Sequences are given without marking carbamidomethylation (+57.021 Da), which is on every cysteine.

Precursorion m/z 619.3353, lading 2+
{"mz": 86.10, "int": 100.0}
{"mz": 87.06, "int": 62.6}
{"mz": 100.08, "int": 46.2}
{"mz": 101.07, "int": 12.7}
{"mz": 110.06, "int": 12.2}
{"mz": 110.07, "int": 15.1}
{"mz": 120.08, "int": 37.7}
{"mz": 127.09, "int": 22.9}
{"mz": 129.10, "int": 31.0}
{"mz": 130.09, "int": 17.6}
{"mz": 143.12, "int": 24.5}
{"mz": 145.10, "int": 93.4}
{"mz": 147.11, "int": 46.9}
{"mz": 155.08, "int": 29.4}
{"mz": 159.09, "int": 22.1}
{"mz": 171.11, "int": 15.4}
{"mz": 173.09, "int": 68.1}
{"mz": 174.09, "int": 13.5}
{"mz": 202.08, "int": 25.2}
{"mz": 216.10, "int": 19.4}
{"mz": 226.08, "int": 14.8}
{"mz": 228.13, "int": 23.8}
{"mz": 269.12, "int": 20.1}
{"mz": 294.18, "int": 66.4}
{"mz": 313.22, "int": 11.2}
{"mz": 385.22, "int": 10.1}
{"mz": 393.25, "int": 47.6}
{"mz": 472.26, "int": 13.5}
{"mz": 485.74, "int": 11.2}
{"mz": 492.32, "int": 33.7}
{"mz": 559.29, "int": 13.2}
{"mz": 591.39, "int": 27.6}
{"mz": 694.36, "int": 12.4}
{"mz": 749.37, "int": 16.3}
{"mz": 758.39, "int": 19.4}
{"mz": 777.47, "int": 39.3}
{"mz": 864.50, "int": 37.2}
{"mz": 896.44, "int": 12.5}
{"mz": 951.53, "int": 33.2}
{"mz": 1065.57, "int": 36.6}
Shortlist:
#1 ATNSSWVVVFK (near certain, 99%)
Chemical formula: C58H88N14O16
Calculated monoisotopic mass: 1236.6503 Da
Error: +4.7 ppm
Matched intensity: 68%
Cleavages seen: 9 of 10
Observed mass: 1236.656 Da
Order not fixed by the main ion series: A1-T2
Annotated peaks: 145.10 [a2], 173.09 [b2], 294.18 [y2], 87.06 [imm N], 393.25 [y3], 147.11 [y1], 777.47 [y6], 120.08 [imm F], 864.50 [y7], 1065.57 [y9], 492.32 [y4], 951.53 [y8], 129.10 [y1-H2O], 155.08 [b2-H2O], 591.39 [y5], 202.08 [NS internal], 159.09 [imm W], 269.12 [b3-H2O], 216.10 [TN internal], 130.09 [y1-NH3], 472.26 [SWVV internal], 174.09 [NS-CO internal], 385.22 [WVV internal]

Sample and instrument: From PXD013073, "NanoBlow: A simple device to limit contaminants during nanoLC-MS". Organism: Mus musculus. Sample details: material: brain tryptic digest; dose: 500 ng peptide injected. Cleaved with trypsin. Acquired on Q Exactive with HCD.